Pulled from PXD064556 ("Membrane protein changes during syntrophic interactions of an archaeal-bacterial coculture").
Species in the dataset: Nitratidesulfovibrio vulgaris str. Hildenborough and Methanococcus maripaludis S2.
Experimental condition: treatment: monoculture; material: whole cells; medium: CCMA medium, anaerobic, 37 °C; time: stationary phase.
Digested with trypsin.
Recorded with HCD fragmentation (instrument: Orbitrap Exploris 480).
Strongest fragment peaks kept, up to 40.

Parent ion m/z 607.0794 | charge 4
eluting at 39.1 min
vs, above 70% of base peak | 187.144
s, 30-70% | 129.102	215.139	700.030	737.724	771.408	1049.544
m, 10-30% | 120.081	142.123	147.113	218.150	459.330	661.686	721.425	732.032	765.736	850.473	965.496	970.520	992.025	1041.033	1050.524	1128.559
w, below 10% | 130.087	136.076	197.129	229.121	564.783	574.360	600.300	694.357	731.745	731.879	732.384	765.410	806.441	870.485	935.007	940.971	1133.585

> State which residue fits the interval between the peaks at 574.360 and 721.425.
gap=147.065; residue=phenylalanine (F); residue mass=147.068

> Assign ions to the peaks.
Imm-F (120.081); y1-H2O (129.102); y1-NH3 (130.087); Imm-Y (136.076); y1 (147.113); a2 (187.144); b2-H2O (197.129); b2 (215.139); y2 (218.150); int. ID (229.121); y4 (459.330); y9++ (564.783); y5 (574.360); y16+++ (661.686); y17+++ (700.030); y6 (721.425); y18+++ (737.724); y19+++ (771.408); y13++ (806.441); y7 (850.473); y14++ (870.485); y15++ (935.007); y8 (965.496); y16++ (992.025); y17-NH3++ (1041.033); y17++ (1049.544); y9 (1128.559)

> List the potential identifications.
1. ITIDNEKLKELYDEFDKIAK 0.99

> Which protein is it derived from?
Amino acid-binding ACT (MMP1701, Q6LWK8, Methanococcus maripaludis), residues 131 to 150.

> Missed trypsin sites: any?
Yes, 3: after K7, K9 and K17.

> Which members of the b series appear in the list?
b2.